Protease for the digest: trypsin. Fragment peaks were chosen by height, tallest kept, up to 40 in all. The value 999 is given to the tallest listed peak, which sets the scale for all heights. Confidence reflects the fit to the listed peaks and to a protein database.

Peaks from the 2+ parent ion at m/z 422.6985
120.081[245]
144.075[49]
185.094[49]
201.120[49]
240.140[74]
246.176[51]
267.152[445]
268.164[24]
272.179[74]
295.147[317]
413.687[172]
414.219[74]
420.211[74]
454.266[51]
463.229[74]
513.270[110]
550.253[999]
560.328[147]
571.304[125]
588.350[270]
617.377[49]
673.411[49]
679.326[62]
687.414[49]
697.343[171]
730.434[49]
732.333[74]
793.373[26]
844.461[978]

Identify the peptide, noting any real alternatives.
FFSSNSR
Probability: 99%
Close rivals: -

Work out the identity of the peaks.
550.253 y5 | 267.152 a2 | 295.147 b2 | 120.081 Imm-F | 413.687 precursor-H2O++ | 697.343 y6 | 463.229 y4 | 679.326 y6-H2O